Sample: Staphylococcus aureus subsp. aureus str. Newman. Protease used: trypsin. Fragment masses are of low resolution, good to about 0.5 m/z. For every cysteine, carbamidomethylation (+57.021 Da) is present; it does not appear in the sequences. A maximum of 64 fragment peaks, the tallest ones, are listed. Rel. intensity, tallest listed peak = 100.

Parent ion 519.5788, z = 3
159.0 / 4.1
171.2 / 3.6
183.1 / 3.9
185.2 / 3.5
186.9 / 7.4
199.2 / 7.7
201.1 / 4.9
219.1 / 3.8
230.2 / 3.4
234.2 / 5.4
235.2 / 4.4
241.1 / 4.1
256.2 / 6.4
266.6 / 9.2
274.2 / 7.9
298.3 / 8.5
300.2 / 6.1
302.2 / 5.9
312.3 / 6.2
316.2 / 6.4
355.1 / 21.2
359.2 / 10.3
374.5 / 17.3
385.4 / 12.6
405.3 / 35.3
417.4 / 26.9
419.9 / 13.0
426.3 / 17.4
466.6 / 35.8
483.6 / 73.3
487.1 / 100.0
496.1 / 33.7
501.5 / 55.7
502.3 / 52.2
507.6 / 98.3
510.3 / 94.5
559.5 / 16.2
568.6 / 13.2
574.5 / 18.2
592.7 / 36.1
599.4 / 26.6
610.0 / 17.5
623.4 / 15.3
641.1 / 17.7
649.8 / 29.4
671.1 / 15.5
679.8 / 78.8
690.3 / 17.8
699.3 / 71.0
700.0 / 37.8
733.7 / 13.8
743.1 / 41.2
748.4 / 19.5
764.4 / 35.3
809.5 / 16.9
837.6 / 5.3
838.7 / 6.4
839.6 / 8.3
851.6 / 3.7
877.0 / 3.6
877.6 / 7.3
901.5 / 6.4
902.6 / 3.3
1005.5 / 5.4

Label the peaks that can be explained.
b2-H2O at 241.1, y2 at 302.2, y5++ at 312.3, b3-H2O at 355.1, y7-H2O++ at 417.4, y7++ at 426.3, y8++ at 483.6, y4 at 487.1, y10++ at 592.7, y5 at 623.4, y11++ at 649.8, y7 at 851.6

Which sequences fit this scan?
EENFADEVK[+8.0142]GQM[+15.9949]K[+8.0142]
Assignment confidence: 0.99

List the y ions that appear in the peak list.
y2, y4, y5, y7, y8, y10 and y11.